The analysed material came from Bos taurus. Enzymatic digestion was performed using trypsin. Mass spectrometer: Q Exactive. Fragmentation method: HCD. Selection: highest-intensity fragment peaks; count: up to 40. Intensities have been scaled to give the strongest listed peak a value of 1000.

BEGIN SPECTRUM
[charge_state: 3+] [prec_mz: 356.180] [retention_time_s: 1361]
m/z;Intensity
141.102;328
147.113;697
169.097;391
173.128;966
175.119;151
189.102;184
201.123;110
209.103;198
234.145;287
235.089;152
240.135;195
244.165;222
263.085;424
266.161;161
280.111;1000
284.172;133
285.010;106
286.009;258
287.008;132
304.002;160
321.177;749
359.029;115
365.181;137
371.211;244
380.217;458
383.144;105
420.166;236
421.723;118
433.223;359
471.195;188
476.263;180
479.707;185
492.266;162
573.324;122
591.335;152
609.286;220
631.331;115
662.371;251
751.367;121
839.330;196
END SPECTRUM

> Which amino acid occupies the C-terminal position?
Lysine, written K.

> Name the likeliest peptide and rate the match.
C[Carbamidomethyl]FPAVHAHK [confident]

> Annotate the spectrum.
m/z 147.113: y1
m/z 266.161: y2-18
m/z 280.111: a2
m/z 284.172: y2
m/z 380.217: y7^2+
m/z 476.263: int PAVHA
m/z 492.266: y4
m/z 591.335: y5
m/z 662.371: y6

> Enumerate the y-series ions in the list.
y1, y2, y4, y5, y6 and y7.

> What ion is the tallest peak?
The signal at m/z 280.111 is annotated a2: the first 2 residues (CF), charge 1+, minus CO.